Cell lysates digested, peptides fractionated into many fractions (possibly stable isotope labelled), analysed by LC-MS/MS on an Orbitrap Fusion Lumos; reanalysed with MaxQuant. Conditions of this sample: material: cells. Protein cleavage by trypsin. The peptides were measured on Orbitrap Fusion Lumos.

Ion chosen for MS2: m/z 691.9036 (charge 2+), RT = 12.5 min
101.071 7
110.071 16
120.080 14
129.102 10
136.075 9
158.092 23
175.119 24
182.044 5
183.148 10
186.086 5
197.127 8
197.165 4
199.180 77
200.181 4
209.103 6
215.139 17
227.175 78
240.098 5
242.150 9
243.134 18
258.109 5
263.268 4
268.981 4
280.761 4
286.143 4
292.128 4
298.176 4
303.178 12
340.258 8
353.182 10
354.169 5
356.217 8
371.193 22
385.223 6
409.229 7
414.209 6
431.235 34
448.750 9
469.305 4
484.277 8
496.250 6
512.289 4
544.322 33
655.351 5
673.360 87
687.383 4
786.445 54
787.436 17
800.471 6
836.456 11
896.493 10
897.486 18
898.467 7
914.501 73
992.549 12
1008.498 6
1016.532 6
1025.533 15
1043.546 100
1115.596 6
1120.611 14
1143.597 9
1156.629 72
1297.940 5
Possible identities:
1. LLLEQLEIQQR (favoured)
2. LLIEQLEIQQR (outside chance)
Mass alone cannot separate the I and L versions.
Observed mass: 1381.793 Da
Fragment assignments, taking the likeliest candidate: y8 = 1043.546; y5 = 673.360; b2 = 227.175; a2 = 199.180; y7 = 914.501; y9 = 1156.629; y6 = 786.445; y3 = 431.235; y4 = 544.322; y1 = 175.119; y1-NH3 = 158.092; internal LEQ = 371.193; y7-NH3 = 897.486; internal LE = 243.134; internal LE-CO = 215.139; y8-H2O = 1025.533; y2 = 303.178; internal LEQ-H2O = 353.182; y7-H2O = 896.493; y7-H2O(2+) = 448.750; internal QL = 242.150; internal LLEQ = 484.277; internal LLE = 356.217; b3 = 340.258; Imm-Q = 101.071; y3-NH3 = 414.209; y5-H2O = 655.351; internal EQ-H2O = 240.098; internal EQ = 258.109; b4 = 469.305; a2 M+1 = 200.181